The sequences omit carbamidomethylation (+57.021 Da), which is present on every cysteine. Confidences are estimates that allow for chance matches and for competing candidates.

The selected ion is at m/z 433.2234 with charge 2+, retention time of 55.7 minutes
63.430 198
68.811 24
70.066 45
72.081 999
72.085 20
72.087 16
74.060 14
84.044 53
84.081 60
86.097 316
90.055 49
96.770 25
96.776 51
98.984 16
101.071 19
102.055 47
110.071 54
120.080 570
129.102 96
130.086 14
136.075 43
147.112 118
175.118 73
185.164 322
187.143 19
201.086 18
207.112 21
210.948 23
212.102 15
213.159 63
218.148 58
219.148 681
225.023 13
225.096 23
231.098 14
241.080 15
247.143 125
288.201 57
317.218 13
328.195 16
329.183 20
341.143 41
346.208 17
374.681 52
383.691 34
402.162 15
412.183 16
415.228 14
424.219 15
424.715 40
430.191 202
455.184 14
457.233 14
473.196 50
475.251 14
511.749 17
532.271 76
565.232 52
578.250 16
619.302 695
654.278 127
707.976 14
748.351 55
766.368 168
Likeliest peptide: VFSGEQAK
Chance of being right: 0.99
Other possibilities: nothing close
PTMs: none; Theoretical neutral mass: 864.4341 Da; Precursor mass error: -2.2 ppm; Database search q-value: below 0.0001
Annotation: 72.08: imm V, 619.30: y6, 219.15: a2, 120.08: imm F, 766.37: y7, 247.14: b2, 147.11: y1, 129.10: y1-H2O, 532.27: y5, 84.08: imm K-NH3, 218.15: y2, 748.35: y7-H2O, 84.04: imm E-H2O, 374.68: y7-H2O++, 102.06: imm E, 383.69: y7++, 329.18: y3-NH3, 101.07: imm Q, 346.21: y3, 328.20: y3-H2O, 402.16: int SGEQ, 424.22: parent-H2O++, 130.09: y1-NH3, 457.23: y4-H2O, 475.25: y4

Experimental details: Sample details: organism: Synechococcus; treatment: cyanophage infection. Protease: trypsin. Mass spectrometer Q Exactive, fragmentation HCD.